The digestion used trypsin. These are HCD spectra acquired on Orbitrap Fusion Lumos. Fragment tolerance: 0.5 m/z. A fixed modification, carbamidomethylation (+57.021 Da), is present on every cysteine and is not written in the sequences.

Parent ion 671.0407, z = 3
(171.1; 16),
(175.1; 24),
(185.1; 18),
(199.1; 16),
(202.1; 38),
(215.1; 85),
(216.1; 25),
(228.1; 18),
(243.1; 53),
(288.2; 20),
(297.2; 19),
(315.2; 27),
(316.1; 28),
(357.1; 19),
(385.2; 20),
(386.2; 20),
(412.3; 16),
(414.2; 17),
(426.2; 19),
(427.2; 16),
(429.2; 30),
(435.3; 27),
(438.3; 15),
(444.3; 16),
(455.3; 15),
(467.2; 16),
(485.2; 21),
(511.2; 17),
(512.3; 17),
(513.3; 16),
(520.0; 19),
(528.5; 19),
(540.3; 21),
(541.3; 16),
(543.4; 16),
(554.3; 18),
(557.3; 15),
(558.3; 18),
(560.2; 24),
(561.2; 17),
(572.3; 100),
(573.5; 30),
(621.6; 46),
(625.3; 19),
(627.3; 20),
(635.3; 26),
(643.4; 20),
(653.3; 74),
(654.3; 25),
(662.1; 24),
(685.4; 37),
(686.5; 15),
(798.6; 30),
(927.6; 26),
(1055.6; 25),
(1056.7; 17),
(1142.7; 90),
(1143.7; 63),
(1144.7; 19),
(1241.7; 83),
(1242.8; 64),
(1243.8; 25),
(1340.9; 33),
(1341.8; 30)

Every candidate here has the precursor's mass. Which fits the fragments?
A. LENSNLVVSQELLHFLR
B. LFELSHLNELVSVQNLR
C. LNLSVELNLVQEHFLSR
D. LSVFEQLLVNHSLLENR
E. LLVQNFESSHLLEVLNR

A, i.e. LENSNLVVSQELLHFLR. How many b and y ions match? 17 for A, 4 for B, 4 for C, 4 for D and 5 for E.

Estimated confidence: confident, 99%
Fragment assignments: [(175.1, "y1"), (215.1, "a2"), (243.1, "b2"), (288.2, "y2"), (357.1, "b3"), (426.2, "b4-18 or b8-18^2"), (435.3, "y3"), (444.3, "b4"), (528.5, "y8^2"), (540.3, "b5-18"), (558.3, "b5"), (572.3, "y4"), (621.6, "y10^2"), (643.4, "a6"), (653.3, "b6-18"), (654.3, "b6-18 iso1"), (662.1, "y11-18^2"), (685.4, "y5"), (686.5, "y5 iso1"), (798.6, "y6"), (927.6, "y7"), (1055.6, "y8"), (1056.7, "y8 iso1"), (1142.7, "y9"), (1143.7, "y9 iso1"), (1241.7, "y10"), (1242.8, "y10 iso1"), (1340.9, "y11"), (1341.8, "y11 iso1")]